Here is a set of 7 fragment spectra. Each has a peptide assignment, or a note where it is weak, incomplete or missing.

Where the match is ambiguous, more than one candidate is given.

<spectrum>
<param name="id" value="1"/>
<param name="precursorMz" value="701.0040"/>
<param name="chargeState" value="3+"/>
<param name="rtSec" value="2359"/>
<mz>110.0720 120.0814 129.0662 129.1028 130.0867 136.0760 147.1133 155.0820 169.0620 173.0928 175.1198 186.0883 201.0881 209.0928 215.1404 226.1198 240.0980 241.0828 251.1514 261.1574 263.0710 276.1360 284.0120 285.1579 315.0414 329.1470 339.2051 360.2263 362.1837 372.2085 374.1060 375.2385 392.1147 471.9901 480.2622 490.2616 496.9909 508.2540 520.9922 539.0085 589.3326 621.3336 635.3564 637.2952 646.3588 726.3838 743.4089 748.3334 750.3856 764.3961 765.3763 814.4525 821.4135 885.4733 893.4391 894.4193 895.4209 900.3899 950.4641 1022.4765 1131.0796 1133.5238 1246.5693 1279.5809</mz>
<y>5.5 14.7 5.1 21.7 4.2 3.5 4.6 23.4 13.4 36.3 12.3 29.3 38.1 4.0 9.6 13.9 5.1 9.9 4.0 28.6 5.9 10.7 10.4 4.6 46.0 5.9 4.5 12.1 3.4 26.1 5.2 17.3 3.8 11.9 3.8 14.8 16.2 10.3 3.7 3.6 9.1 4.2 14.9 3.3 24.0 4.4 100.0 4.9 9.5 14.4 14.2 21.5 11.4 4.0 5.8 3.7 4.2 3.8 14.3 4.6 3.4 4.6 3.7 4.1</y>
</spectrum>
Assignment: (carb)-Q(deam)VGGEINVEMDAAPGVDLSR
Confidence: 80%
Next best: (carb)-QVGGEIN(deam)VEMDAAPGVDLSR, 10%
Peak identities (top candidate):
175.1198 → y1 +R
375.2385 → y3 +LS
490.2616 → y4 +D
589.3326 → y5 +V
646.3588 → y6 +G
743.4089 → y7 +P
372.2085 → y7++
814.4525 → y8 +A
885.4733 → y9 +A
329.1470 → b3 +(carb)-Q(deam)VG
726.3838 → y7-NH3
226.1198 → int APG

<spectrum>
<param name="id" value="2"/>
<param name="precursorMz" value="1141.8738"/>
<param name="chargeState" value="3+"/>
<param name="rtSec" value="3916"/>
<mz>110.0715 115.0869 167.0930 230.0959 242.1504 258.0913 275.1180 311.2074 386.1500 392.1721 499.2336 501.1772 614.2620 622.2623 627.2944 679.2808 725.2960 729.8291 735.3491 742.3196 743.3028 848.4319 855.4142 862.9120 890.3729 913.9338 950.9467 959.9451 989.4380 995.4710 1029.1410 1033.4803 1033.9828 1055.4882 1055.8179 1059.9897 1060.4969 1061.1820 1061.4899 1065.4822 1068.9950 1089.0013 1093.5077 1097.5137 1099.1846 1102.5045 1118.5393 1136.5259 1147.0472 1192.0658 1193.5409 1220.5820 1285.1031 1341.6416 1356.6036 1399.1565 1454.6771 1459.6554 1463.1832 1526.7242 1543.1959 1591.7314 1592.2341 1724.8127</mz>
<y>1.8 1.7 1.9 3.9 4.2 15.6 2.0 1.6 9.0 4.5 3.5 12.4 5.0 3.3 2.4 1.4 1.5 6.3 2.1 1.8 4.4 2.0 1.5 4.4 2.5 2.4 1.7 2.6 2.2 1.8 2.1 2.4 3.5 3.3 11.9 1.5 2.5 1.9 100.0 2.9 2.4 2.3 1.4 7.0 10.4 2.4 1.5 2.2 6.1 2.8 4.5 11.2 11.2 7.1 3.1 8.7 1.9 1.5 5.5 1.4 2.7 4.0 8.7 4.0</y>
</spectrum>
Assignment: AGLPC(cam)QDLEFVQFHPTGIYGAGC(cam)LITEGC(cam)RG
Confidence: 98%
Peak identities:
392.1721 → y3 +C(cam)RG
679.2808 → y6 +TEG
1065.4822 → y9 +C(cam)LI
1193.5409 → y11 +AG
1526.7242 → y14 +IYG
959.9451 → y18++
1033.4803 → y19++ +F
1097.5137 → y20++ +Q
1147.0472 → y21++ +V
1220.5820 → y22++ +F
1285.1031 → y23++ +E
1341.6416 → y24++ +L
1399.1565 → y25++ +D
1463.1832 → y26++ +Q
1543.1959 → y27++ +C(cam)
1591.7314 → y28++ +P
1061.4899 → y28+++
1099.1846 → y29+++ +L
242.1504 → b3 +AGL
499.2336 → b5 +PC(cam)
627.2944 → b6 +Q
742.3196 → b7 +D
950.9467 → y18-H2O++
1089.0013 → y20-NH3++
1454.6771 → y26-NH3++
725.2960 → b7-NH3
386.1500 → int PC(cam)Q
501.1772 → int PC(cam)QD
614.2620 → int PC(cam)QDL
743.3028 → int PC(cam)QDLE
110.0715 → immonium H
1033.9828 → y19++ isotope
1592.2341 → y28++ isotope

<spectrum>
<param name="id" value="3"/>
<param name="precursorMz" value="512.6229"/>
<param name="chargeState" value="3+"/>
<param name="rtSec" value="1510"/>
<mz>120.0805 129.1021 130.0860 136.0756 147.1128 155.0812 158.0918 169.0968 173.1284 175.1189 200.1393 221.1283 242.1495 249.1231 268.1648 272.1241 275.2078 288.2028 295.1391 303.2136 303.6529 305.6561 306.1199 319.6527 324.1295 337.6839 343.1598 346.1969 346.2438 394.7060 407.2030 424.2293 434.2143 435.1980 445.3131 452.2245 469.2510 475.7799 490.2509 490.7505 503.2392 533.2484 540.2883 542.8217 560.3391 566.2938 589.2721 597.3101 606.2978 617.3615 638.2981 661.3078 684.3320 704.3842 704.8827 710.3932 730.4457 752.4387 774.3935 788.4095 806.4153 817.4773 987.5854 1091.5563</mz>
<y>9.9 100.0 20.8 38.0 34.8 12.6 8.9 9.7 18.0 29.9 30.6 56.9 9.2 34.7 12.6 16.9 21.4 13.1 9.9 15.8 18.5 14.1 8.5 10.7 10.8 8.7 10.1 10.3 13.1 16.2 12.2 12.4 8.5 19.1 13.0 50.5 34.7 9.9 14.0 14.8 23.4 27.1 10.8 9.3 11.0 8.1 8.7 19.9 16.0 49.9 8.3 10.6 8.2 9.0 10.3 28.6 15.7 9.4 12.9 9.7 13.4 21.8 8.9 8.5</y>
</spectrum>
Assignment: KGEHPGLSIGDVAKK
Confidence: 99%
Peak identities:
147.1128 → y1 +K
275.2078 → y2 +K
346.2438 → y3 +A
445.3131 → y4 +V
560.3391 → y5 +D
617.3615 → y6 +G
730.4457 → y7 +I
817.4773 → y8 +S
987.5854 → y10 +GL
542.8217 → y11++ +P
704.3842 → y14++ +GEH
452.2245 → b4
606.2978 → b6 +PG
303.6529 → b6++
806.4153 → b8 +LS
1091.5563 → b11 +IGD
129.1021 → y1-H2O
130.0860 → y1-NH3
169.0968 → b2-NH3
434.2143 → b4-H2O
435.1980 → b4-NH3
589.2721 → b6-NH3
295.1391 → b6-NH3++
788.4095 → b8-H2O
394.7060 → b8-H2O++
424.2293 → a4
268.1648 → int PGL
272.1241 → int GDV
306.1199 → int GEH-H2O
324.1295 → int GEH
343.1598 → int GDVA
704.8827 → y14++ isotope

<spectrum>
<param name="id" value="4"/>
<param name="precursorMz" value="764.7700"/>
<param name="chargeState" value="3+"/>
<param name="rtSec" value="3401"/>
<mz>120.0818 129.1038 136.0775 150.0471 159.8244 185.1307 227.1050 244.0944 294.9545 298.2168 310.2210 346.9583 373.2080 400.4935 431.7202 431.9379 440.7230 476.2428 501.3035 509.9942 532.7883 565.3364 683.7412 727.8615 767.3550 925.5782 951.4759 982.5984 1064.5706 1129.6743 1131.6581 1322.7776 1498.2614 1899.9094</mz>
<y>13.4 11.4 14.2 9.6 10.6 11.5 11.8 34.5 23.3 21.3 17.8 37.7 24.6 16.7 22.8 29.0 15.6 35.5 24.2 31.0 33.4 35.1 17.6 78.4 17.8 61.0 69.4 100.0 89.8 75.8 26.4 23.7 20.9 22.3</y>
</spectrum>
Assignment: RMTYQSIAIVFGPTLLKPEK
Confidence: 90%
Peak identities:
373.2080 → y3 +PEK
501.3035 → y4 +K
925.5782 → y8
982.5984 → y9 +G
1129.6743 → y10 +F
565.3364 → y10++
767.3550 → b6
440.7230 → b7++ +I
951.4759 → b8 +A
476.2428 → b8++
1064.5706 → b9 +I
532.7883 → b9++
129.1038 → y1-H2O
431.7202 → b7-H2O++
185.1307 → int IA
227.1050 → int PE
298.2168 → int IAI
120.0818 → immonium F
136.0775 → immonium Y

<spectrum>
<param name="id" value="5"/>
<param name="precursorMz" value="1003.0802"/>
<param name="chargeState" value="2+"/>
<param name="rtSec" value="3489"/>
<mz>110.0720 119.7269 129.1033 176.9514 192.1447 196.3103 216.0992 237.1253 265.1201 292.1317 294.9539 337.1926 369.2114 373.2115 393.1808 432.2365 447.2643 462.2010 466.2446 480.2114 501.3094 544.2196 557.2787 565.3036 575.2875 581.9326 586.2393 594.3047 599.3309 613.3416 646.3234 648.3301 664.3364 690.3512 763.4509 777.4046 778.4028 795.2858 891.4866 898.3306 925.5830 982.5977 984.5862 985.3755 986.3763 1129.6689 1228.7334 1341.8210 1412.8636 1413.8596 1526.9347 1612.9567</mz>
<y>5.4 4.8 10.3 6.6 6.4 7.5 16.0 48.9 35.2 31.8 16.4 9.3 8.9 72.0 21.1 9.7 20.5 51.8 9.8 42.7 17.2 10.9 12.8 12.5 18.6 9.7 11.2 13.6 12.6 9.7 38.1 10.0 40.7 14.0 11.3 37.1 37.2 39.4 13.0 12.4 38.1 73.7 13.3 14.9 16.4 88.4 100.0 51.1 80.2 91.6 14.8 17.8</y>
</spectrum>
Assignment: TYQSIAIVFGPTLLKPEK
Confidence: 99%
Peak identities:
373.2115 → y3 +PEK
501.3094 → y4 +K
925.5830 → y8
982.5977 → y9 +G
1129.6689 → y10 +F
1228.7334 → y11 +V
1341.8210 → y12 +I
1412.8636 → y13 +A
1612.9567 → y15 +SI
265.1201 → b2 +TY
393.1808 → b3 +Q
480.2114 → b4 +S
664.3364 → b6 +IA
129.1033 → y1-H2O
462.2010 → b4-H2O
575.2875 → b5-H2O
646.3234 → b6-H2O
237.1253 → a2
216.0992 → int QS
292.1317 → int YQ
1413.8596 → y13 isotope

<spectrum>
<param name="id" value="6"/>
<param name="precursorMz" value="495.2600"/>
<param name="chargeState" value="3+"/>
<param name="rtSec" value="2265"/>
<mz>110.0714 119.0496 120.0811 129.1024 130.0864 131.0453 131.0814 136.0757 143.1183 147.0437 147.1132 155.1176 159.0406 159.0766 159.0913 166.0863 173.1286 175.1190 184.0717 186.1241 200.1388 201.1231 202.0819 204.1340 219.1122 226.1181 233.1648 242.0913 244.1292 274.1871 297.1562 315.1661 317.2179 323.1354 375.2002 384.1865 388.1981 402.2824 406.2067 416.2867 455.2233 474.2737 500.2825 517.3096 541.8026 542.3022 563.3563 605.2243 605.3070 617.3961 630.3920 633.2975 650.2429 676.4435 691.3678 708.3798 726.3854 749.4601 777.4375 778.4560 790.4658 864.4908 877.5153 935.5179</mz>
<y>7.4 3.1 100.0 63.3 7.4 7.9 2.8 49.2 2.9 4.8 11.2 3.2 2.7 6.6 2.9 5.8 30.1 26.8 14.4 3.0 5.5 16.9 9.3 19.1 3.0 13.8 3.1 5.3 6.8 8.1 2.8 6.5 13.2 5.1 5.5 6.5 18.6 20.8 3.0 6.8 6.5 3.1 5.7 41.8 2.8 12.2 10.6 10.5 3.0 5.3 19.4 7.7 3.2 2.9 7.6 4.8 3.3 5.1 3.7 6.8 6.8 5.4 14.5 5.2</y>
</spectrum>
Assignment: (carb)-NDKFASFIDKVR with an M+1 precursor
Confidence: 60%
Next best: (carb)-N(deam)DKFASFIDKVR, 30%
Peak identities (top candidate):
175.1190 → y1 +R
274.1871 → y2 +V
402.2824 → y3 +K
517.3096 → y4 +D
630.3920 → y5 +I
864.4908 → y7 +SF
541.8026 → y9++ +FA
500.2825 → y4-NH3
120.0811 → immonium F
542.3022 → y9++ isotope

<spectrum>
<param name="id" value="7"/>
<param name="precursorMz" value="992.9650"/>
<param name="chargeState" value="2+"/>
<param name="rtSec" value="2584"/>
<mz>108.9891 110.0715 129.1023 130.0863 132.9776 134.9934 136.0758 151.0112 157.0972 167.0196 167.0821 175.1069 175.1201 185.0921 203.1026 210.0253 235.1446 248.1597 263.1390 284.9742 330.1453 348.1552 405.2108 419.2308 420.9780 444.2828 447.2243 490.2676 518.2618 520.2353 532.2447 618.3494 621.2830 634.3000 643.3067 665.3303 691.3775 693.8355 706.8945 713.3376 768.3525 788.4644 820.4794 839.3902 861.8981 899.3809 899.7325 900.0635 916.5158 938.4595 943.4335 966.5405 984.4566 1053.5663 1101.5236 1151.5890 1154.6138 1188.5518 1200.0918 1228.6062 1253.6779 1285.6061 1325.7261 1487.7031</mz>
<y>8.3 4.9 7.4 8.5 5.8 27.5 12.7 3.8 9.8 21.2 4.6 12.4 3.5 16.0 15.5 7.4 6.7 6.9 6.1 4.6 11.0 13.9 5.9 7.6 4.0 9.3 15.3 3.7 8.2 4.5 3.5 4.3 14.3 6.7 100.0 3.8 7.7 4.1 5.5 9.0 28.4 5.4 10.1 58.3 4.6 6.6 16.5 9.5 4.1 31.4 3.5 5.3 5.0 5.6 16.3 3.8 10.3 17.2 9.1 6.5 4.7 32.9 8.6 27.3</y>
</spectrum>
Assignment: (ac)-QGNRTTPSYVAFTDTER
Confidence: 90%
Peak identities:
175.1201 → y1 +R
405.2108 → y3 +TE
520.2353 → y4 +D
621.2830 → y5 +T
768.3525 → y6 +F
839.3902 → y7 +A
938.4595 → y8 +V
1101.5236 → y9 +Y
1188.5518 → y10 +S
1285.6061 → y11 +P
643.3067 → y11++
693.8355 → y12++ +T
1487.7031 → y13 +T
634.3000 → y11-H2O++
984.4566 → prec-NH3++
157.0972 → int PS-CO
167.0821 → int PS-H2O
175.1069 → int TT-CO
185.0921 → int PS
203.1026 → int TT
235.1446 → int YV-CO
263.1390 → int YV
330.1453 → int PSY-H2O
348.1552 → int PSY
419.2308 → int VAFT
447.2243 → int PSYV
518.2618 → int PSYVA
665.3303 → int PSYVAF
136.0758 → immonium Y

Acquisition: The sample under study is from Homo sapiens. Precursor fragmentation: HCD.